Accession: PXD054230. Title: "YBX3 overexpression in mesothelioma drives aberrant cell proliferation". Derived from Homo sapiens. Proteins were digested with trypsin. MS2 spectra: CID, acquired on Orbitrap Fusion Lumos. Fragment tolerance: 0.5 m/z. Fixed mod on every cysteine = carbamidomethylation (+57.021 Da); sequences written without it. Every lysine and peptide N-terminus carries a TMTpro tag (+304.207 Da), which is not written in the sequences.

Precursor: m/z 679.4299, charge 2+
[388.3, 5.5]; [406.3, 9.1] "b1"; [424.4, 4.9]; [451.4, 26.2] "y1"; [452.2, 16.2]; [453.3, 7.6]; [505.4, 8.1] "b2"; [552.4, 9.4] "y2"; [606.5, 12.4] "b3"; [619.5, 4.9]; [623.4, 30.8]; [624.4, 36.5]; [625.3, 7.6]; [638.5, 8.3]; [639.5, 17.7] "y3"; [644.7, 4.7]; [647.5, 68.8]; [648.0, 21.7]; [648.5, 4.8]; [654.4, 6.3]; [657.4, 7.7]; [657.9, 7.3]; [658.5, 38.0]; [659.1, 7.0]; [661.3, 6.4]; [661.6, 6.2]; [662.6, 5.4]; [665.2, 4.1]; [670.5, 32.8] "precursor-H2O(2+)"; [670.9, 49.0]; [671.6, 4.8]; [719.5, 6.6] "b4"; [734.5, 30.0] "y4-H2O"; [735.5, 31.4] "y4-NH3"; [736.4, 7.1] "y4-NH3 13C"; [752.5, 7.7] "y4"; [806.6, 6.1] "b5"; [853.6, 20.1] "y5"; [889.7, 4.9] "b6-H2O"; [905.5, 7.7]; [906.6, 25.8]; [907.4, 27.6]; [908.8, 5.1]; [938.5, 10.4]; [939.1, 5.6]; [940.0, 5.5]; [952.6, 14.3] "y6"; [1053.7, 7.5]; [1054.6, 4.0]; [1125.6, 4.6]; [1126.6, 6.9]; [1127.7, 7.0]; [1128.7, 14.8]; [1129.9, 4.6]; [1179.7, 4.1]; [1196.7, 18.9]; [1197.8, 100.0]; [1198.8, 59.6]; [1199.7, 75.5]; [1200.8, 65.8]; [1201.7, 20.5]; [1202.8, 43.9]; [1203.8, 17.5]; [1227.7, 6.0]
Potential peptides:
- TVTLSTK [0.99]
Molecular formula: C48[13C]14H110N10[15N]4O18
Calculated monoisotopic mass: 1356.8474 Da
Share of listed intensity explained: 21%
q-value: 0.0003
Precursor neutral mass: 1356.845 Da
Order not fixed by the main ion series: none